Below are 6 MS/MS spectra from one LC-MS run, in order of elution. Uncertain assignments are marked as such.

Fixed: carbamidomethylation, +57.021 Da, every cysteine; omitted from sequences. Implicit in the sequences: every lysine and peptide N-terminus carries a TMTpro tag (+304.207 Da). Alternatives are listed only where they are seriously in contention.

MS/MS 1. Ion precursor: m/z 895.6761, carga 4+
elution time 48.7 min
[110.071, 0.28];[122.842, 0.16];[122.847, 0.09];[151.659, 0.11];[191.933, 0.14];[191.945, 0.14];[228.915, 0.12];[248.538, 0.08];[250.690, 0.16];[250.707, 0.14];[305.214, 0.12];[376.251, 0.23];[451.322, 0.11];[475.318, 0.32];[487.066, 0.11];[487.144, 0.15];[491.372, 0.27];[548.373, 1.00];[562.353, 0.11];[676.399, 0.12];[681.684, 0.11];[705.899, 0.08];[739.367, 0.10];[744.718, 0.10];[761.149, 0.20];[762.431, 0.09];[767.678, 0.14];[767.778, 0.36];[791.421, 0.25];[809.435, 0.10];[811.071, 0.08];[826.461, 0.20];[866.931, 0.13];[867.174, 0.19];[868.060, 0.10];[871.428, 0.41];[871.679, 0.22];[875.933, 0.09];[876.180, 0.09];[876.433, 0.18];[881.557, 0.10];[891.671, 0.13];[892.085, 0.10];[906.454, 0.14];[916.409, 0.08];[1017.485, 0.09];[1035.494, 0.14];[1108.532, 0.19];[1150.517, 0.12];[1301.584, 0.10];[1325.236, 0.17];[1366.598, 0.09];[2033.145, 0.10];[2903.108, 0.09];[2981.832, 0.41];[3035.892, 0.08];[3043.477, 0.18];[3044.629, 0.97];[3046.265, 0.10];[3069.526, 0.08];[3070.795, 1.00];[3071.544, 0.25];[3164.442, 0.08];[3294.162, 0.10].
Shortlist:
  AVSNDN[+0.9840]EDT[+79.9663]NGDGVHEITSRDSPVHPK [90%]
Peaks accounted for:
[110.071, 0.28] imm H;[122.842, 0.16] ?;[122.847, 0.09] ?;[151.659, 0.11] ?;[191.933, 0.14] ?;[191.945, 0.14] ?;[228.915, 0.12] ?;[248.538, 0.08] ?;[250.690, 0.16] ?;[250.707, 0.14] ?;[305.214, 0.12] cleaved tag;[376.251, 0.23] b1;[451.322, 0.11] y1;[475.318, 0.32] b2;[487.066, 0.11] ?;[487.144, 0.15] ?;[491.372, 0.27] ?;[548.373, 1.00] y2;[562.353, 0.11] b3;[676.399, 0.12] b4;[681.684, 0.11] ?;[705.899, 0.08] y10-NH3++;[739.367, 0.10] ?;[744.718, 0.10] ?;[761.149, 0.20] ?;[762.431, 0.09] y11-NH3++;[767.678, 0.14] ?;[767.778, 0.36] ?;[791.421, 0.25] b5;[809.435, 0.10] ?;[811.071, 0.08] ?;[826.461, 0.20] y12-H2O++;[866.931, 0.13] ?;[867.174, 0.19] ?;[868.060, 0.10] ?;[871.428, 0.41] ?;[871.679, 0.22] ?;[875.933, 0.09] ?;[876.180, 0.09] ?;[876.433, 0.18] ?;[881.557, 0.10] y5;[891.671, 0.13] ?;[892.085, 0.10] y21+++;[906.454, 0.14] b6;[916.409, 0.08] ?;[1017.485, 0.09] b7-H2O;[1035.494, 0.14] b7;[1108.532, 0.19] ?;[1150.517, 0.12] b8;[1301.584, 0.10] ?;[1325.236, 0.17] ?;[1366.598, 0.09] ?;[2033.145, 0.10] ?;[2903.108, 0.09] ?;[2981.832, 0.41] ?;[3035.892, 0.08] ?;[3043.477, 0.18] ?;[3044.629, 0.97] ?;[3046.265, 0.10] ?;[3069.526, 0.08] ?;[3070.795, 1.00] ?;[3071.544, 0.25] ?;[3164.442, 0.08] ?;[3294.162, 0.10] ?.

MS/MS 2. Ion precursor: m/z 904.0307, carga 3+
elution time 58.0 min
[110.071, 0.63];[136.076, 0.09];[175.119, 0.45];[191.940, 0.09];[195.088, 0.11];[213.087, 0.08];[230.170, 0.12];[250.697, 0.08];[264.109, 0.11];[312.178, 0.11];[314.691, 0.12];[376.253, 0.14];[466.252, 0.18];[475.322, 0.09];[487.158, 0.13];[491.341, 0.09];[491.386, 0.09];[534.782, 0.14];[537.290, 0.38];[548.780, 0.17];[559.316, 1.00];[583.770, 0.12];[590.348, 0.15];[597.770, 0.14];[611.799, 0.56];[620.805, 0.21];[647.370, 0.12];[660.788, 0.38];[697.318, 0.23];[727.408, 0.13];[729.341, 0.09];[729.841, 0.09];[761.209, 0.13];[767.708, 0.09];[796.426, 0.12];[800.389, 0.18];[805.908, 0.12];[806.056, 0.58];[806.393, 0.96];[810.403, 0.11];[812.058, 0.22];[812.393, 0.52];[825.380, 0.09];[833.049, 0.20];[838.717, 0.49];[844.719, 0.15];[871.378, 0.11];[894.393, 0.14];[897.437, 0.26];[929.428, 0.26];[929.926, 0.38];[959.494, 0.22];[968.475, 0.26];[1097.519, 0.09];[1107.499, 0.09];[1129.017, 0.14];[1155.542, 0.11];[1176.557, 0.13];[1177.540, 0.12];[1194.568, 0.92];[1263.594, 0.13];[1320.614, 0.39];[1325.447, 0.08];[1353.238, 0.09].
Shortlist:
  AGGS[+79.9663]PAS[+79.9663]YHGS[+79.9663]PEASLCPQHR [75%]
  AGGS[+79.9663]PASY[+79.9663]HGS[+79.9663]PEASLCPQHR [20%]
Peaks accounted for, assuming the first:
[110.071, 0.63] imm H;[136.076, 0.09] imm Y;[175.119, 0.45] y1;[191.940, 0.09] ?;[195.088, 0.11] int. HG;[213.087, 0.08] ?;[230.170, 0.12] ?;[250.697, 0.08] ?;[264.109, 0.11] ?;[312.178, 0.11] y2;[314.691, 0.12] ?;[376.253, 0.14] b1;[466.252, 0.18] ?;[475.322, 0.09] ?;[487.158, 0.13] ?;[491.341, 0.09] ?;[491.386, 0.09] ?;[534.782, 0.14] ?;[537.290, 0.38] y4;[548.780, 0.17] ?;[559.316, 1.00] b4-H3PO4;[583.770, 0.12] ?;[590.348, 0.15] ?;[597.770, 0.14] b9-H3PO4++;[611.799, 0.56] ?;[620.805, 0.21] ?;[647.370, 0.12] ?;[660.788, 0.38] ?;[697.318, 0.23] y5;[727.408, 0.13] b6-H3PO4;[729.341, 0.09] y13-H3PO4++;[729.841, 0.09] y13-H3PO4++ isotope;[761.209, 0.13] ?;[767.708, 0.09] ?;[796.426, 0.12] ?;[800.389, 0.18] ?;[805.908, 0.12] ?;[806.056, 0.58] ?;[806.393, 0.96] ?;[810.403, 0.11] y6;[812.058, 0.22] ?;[812.393, 0.52] ?;[825.380, 0.09] b6;[833.049, 0.20] ?;[838.717, 0.49] ?;[844.719, 0.15] ?;[871.378, 0.11] prec-H3PO4+++;[894.393, 0.14] ?;[897.437, 0.26] y7;[929.428, 0.26] ?;[929.926, 0.38] ?;[959.494, 0.22] ?;[968.475, 0.26] y8;[1097.519, 0.09] y9;[1107.499, 0.09] ?;[1129.017, 0.14] ?;[1155.542, 0.11] ?;[1176.557, 0.13] y10-H2O;[1177.540, 0.12] y10-NH3;[1194.568, 0.92] y10;[1263.594, 0.13] y11-H3PO4;[1320.614, 0.39] y12-H3PO4;[1325.447, 0.08] ?;[1353.238, 0.09] ?.

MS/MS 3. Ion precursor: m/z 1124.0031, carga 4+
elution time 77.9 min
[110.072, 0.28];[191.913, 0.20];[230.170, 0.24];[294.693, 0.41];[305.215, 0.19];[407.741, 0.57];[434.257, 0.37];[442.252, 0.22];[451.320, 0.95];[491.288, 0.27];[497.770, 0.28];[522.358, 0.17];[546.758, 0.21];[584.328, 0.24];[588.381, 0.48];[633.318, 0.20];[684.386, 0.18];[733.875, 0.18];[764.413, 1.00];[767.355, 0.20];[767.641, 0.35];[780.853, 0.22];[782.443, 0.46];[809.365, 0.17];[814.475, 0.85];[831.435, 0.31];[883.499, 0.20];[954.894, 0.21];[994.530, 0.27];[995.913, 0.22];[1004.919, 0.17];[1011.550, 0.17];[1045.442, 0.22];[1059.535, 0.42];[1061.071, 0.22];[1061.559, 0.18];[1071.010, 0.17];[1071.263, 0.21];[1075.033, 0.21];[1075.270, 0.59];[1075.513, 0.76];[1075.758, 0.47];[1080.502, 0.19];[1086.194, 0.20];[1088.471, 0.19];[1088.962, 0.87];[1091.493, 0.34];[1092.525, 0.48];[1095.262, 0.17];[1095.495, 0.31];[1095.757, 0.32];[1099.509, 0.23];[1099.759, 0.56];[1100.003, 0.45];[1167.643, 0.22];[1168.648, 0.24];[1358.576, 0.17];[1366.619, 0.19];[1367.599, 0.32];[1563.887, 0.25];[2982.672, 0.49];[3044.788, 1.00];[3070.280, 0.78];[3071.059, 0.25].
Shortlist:
  ETTQPETCDGHGCETVS[+79.9663]PSNSATPVSLGVQS[+79.9663]PEHK as its M+1 isotope [65%]
  ETTQPETCDGHGCET[+79.9663]VSPSNSATPVSLGVQS[+79.9663]PEHK as its M+1 isotope [10%]
  ETTQPETCDGHGCET[+79.9663]VSPSN[+0.9840]SATPVSLGVQS[+79.9663]PEHK [10%]
Peaks accounted for, assuming the first:
[110.072, 0.28] imm H;[191.913, 0.20] ?;[230.170, 0.24] ?;[294.693, 0.41] y2++;[305.215, 0.19] cleaved tag;[407.741, 0.57] y4++;[434.257, 0.37] b1;[442.252, 0.22] y5-H3PO4++;[451.320, 0.95] y1;[491.288, 0.27] ?;[497.770, 0.28] ?;[522.358, 0.17] ?;[546.758, 0.21] y6-NH3++;[584.328, 0.24] y8-H3PO4++;[588.381, 0.48] y2;[633.318, 0.20] y8++;[684.386, 0.18] y10-H3PO4++;[733.875, 0.18] ?;[764.413, 1.00] b4;[767.355, 0.20] ?;[767.641, 0.35] ?;[780.853, 0.22] b11++;[782.443, 0.46] y12-H3PO4++;[809.365, 0.17] b12++;[814.475, 0.85] y4;[831.435, 0.31] y12++;[883.499, 0.20] y5-H3PO4;[954.894, 0.21] ?;[994.530, 0.27] ?;[995.913, 0.22] b15-NH3++;[1004.919, 0.17] ?;[1011.550, 0.17] y6-H3PO4;[1045.442, 0.22] b16-NH3++;[1059.535, 0.42] ?;[1061.071, 0.22] y18-H3PO4++;[1061.559, 0.18] ?;[1071.010, 0.17] ?;[1071.263, 0.21] ?;[1075.033, 0.21] ?;[1075.270, 0.59] ?;[1075.513, 0.76] ?;[1075.758, 0.47] ?;[1080.502, 0.19] ?;[1086.194, 0.20] ?;[1088.471, 0.19] b17-H3PO4++;[1088.962, 0.87] ?;[1091.493, 0.34] ?;[1092.525, 0.48] ?;[1095.262, 0.17] ?;[1095.495, 0.31] ?;[1095.757, 0.32] ?;[1099.509, 0.23] ?;[1099.759, 0.56] ?;[1100.003, 0.45] ?;[1167.643, 0.22] y8-H3PO4;[1168.648, 0.24] y8-H3PO4 isotope;[1358.576, 0.17] ?;[1366.619, 0.19] b9;[1367.599, 0.32] ?;[1563.887, 0.25] y12-H3PO4;[2982.672, 0.49] ?;[3044.788, 1.00] ?;[3070.280, 0.78] ?;[3071.059, 0.25] ?.

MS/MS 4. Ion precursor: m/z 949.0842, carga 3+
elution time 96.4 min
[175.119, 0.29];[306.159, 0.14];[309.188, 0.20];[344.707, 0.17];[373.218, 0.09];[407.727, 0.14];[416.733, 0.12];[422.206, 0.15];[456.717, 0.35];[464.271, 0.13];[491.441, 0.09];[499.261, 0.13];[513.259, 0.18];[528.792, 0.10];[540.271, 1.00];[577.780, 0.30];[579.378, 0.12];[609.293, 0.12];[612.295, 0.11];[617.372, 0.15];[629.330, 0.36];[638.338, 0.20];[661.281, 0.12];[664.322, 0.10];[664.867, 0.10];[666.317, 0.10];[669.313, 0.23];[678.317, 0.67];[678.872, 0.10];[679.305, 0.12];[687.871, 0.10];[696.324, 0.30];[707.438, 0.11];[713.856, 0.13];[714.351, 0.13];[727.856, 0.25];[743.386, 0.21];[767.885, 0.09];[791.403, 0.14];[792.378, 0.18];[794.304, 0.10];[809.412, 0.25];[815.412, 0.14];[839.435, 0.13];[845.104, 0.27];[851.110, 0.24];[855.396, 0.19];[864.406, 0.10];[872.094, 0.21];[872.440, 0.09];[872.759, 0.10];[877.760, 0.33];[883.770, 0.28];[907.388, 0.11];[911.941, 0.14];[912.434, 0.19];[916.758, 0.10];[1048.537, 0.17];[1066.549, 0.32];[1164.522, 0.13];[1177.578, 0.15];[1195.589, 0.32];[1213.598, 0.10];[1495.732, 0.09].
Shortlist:
  RSS[+79.9663]AGS[+79.9663]LESNVEGSIISS[+79.9663]PHMR [75%]
  RS[+79.9663]SAGS[+79.9663]LESNVEGSIISS[+79.9663]PHMR [25%]
Peaks accounted for, assuming the first:
[175.119, 0.29] y1;[306.159, 0.14] y2;[309.188, 0.20] b3-H3PO4++;[344.707, 0.17] b4-H3PO4++;[373.218, 0.09] b5-H3PO4++;[407.727, 0.14] ?;[416.733, 0.12] ?;[422.206, 0.15] b5++;[456.717, 0.35] b6-H3PO4++;[464.271, 0.13] ?;[491.441, 0.09] ?;[499.261, 0.13] ?;[513.259, 0.18] b7-H3PO4++;[528.792, 0.10] ?;[540.271, 1.00] y4;[577.780, 0.30] b8-H3PO4++;[579.378, 0.12] ?;[609.293, 0.12] y5-H3PO4;[612.295, 0.11] ?;[617.372, 0.15] b3-H3PO4;[629.330, 0.36] ?;[638.338, 0.20] ?;[661.281, 0.12] b9-H2O++;[664.322, 0.10] ?;[664.867, 0.10] ?;[666.317, 0.10] ?;[669.313, 0.23] ?;[678.317, 0.67] b10-H3PO4++;[678.872, 0.10] ?;[679.305, 0.12] ?;[687.871, 0.10] ?;[696.324, 0.30] y6-H3PO4;[707.438, 0.11] ?;[713.856, 0.13] ?;[714.351, 0.13] ?;[727.856, 0.25] b11-H3PO4++;[743.386, 0.21] ?;[767.885, 0.09] ?;[791.403, 0.14] ?;[792.378, 0.18] b12-H3PO4++;[794.304, 0.10] y6;[809.412, 0.25] y7-H3PO4;[815.412, 0.14] ?;[839.435, 0.13] ?;[845.104, 0.27] ?;[851.110, 0.24] ?;[855.396, 0.19] ?;[864.406, 0.10] b14-H3PO4++;[872.094, 0.21] ?;[872.440, 0.09] ?;[872.759, 0.10] ?;[877.760, 0.33] ?;[883.770, 0.28] ?;[907.388, 0.11] y7;[911.941, 0.14] ?;[912.434, 0.19] b6-H3PO4;[916.758, 0.10] ?;[1048.537, 0.17] ?;[1066.549, 0.32] y10-H3PO4;[1164.522, 0.13] y10;[1177.578, 0.15] ?;[1195.589, 0.32] y11-H3PO4;[1213.598, 0.10] ?;[1495.732, 0.09] y14-H3PO4.

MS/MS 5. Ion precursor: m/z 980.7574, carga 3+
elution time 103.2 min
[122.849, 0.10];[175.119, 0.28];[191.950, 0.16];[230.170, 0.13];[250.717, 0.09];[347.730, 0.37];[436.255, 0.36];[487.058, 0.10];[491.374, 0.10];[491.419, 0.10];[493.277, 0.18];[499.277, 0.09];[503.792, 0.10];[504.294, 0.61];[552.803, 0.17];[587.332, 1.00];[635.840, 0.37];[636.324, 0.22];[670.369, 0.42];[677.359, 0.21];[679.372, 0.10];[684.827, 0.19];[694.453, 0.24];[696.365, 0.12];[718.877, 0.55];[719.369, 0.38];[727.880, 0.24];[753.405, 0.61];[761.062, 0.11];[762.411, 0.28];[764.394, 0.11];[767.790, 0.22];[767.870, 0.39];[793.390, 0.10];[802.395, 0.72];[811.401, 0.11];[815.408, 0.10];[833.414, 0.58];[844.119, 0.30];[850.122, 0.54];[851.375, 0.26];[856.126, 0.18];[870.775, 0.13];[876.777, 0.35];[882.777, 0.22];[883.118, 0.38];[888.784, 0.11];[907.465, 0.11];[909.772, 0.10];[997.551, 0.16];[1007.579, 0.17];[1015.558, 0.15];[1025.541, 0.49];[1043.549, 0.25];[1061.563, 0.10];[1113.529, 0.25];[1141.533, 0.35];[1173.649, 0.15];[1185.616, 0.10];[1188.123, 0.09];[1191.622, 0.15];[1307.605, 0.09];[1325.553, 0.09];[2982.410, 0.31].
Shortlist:
  MGPSSS[+79.9663]PIPS[+79.9663]PS[+79.9663]PS[+79.9663]PTDSKR [95%]
Peaks accounted for:
[122.849, 0.10] ?;[175.119, 0.28] y1;[191.950, 0.16] ?;[230.170, 0.13] ?;[250.717, 0.09] ?;[347.730, 0.37] y3++;[436.255, 0.36] b1;[487.058, 0.10] ?;[491.374, 0.10] ?;[491.419, 0.10] ?;[493.277, 0.18] b2;[499.277, 0.09] ?;[503.792, 0.10] ?;[504.294, 0.61] y6++;[552.803, 0.17] ?;[587.332, 1.00] y8-H3PO4++;[635.840, 0.37] ?;[636.324, 0.22] y8++;[670.369, 0.42] ?;[677.359, 0.21] b4;[679.372, 0.10] ?;[684.827, 0.19] ?;[694.453, 0.24] y3;[696.365, 0.12] ?;[718.877, 0.55] ?;[719.369, 0.38] ?;[727.880, 0.24] ?;[753.405, 0.61] ?;[761.062, 0.11] ?;[762.411, 0.28] ?;[764.394, 0.11] b5;[767.790, 0.22] ?;[767.870, 0.39] ?;[793.390, 0.10] ?;[802.395, 0.72] ?;[811.401, 0.11] ?;[815.408, 0.10] ?;[833.414, 0.58] b6-H3PO4;[844.119, 0.30] ?;[850.122, 0.54] ?;[851.375, 0.26] y12-H3PO4++;[856.126, 0.18] ?;[870.775, 0.13] ?;[876.777, 0.35] ?;[882.777, 0.22] ?;[883.118, 0.38] ?;[888.784, 0.11] ?;[907.465, 0.11] ?;[909.772, 0.10] ?;[997.551, 0.16] ?;[1007.579, 0.17] y6;[1015.558, 0.15] ?;[1025.541, 0.49] ?;[1043.549, 0.25] b8-H3PO4;[1061.563, 0.10] ?;[1113.529, 0.25] a8;[1141.533, 0.35] b8;[1173.649, 0.15] y8-H3PO4;[1185.616, 0.10] ?;[1188.123, 0.09] ?;[1191.622, 0.15] ?;[1307.605, 0.09] b10-H3PO4;[1325.553, 0.09] ?;[2982.410, 0.31] ?.

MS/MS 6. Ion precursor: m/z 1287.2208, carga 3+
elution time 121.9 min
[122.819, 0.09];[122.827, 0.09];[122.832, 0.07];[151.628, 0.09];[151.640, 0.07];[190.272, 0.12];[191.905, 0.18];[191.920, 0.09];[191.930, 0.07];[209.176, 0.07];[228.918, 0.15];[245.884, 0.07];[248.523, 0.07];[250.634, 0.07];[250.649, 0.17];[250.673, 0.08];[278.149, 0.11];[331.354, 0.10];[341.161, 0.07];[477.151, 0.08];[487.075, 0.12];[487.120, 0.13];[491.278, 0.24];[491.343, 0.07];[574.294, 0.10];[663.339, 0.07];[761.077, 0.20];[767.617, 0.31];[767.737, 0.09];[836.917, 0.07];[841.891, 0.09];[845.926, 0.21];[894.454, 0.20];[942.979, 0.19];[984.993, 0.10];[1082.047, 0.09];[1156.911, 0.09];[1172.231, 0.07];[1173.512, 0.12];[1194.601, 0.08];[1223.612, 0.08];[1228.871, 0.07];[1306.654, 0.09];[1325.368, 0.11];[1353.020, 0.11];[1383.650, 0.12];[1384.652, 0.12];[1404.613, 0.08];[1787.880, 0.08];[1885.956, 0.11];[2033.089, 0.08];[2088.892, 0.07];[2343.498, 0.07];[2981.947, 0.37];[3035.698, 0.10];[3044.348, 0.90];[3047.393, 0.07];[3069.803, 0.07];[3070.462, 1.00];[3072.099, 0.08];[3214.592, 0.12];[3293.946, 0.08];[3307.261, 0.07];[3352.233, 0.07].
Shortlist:
  RTS[+79.9663]LDS[+79.9663]GHS[+79.9663]DPPT[+79.9663]PPPPLPLPGDEGGSPASGSR [20%]
  RT[+79.9663]SLDS[+79.9663]GHS[+79.9663]DPPT[+79.9663]PPPPLPLPGDEGGSPASGSR [15%]
  RT[+79.9663]S[+79.9663]LDS[+79.9663]GHS[+79.9663]DPPTPPPPLPLPGDEGGSPASGSR [10%]
  RT[+79.9663]S[+79.9663]LDSGHS[+79.9663]DPPT[+79.9663]PPPPLPLPGDEGGSPASGSR [10%]
Peaks accounted for, assuming the first:
[122.819, 0.09] ?;[122.827, 0.09] ?;[122.832, 0.07] ?;[151.628, 0.09] ?;[151.640, 0.07] ?;[190.272, 0.12] ?;[191.905, 0.18] ?;[191.920, 0.09] ?;[191.930, 0.07] ?;[209.176, 0.07] ?;[228.918, 0.15] ?;[245.884, 0.07] ?;[248.523, 0.07] ?;[250.634, 0.07] ?;[250.649, 0.17] ?;[250.673, 0.08] ?;[278.149, 0.11] ?;[331.354, 0.10] ?;[341.161, 0.07] ?;[477.151, 0.08] ?;[487.075, 0.12] ?;[487.120, 0.13] ?;[491.278, 0.24] ?;[491.343, 0.07] ?;[574.294, 0.10] y6;[663.339, 0.07] ?;[761.077, 0.20] ?;[767.617, 0.31] ?;[767.737, 0.09] ?;[836.917, 0.07] y18-H2O++;[841.891, 0.09] ?;[845.926, 0.21] y18++;[894.454, 0.20] y19++;[942.979, 0.19] y20++;[984.993, 0.10] ?;[1082.047, 0.09] ?;[1156.911, 0.09] ?;[1172.231, 0.07] ?;[1173.512, 0.12] y13;[1194.601, 0.08] ?;[1223.612, 0.08] ?;[1228.871, 0.07] ?;[1306.654, 0.09] ?;[1325.368, 0.11] ?;[1353.020, 0.11] ?;[1383.650, 0.12] y15;[1384.652, 0.12] y15 isotope;[1404.613, 0.08] ?;[1787.880, 0.08] y19;[1885.956, 0.11] ?;[2033.089, 0.08] ?;[2088.892, 0.07] ?;[2343.498, 0.07] ?;[2981.947, 0.37] ?;[3035.698, 0.10] ?;[3044.348, 0.90] b25-H3PO4;[3047.393, 0.07] ?;[3069.803, 0.07] ?;[3070.462, 1.00] ?;[3072.099, 0.08] ?;[3214.592, 0.12] ?;[3293.946, 0.08] ?;[3307.261, 0.07] ?;[3352.233, 0.07] ?.

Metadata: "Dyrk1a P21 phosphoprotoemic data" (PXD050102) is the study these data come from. The biological source of the sample is Mus musculus. Whole brains snap-frozen, trypsin-digested, fractionated by solid-phase extraction; phosphopeptides enriched by site-specific antibody immunoaffinity (protein A beads); LC-MS/MS on Orbitrap Fusion. Sample details: material: whole brain; time: postnatal day 21; extract: phosphopeptide immunoaffinity enrichment. Digested with trypsin. The fragmentation method was HCD, and the measurements were made on Orbitrap Fusion.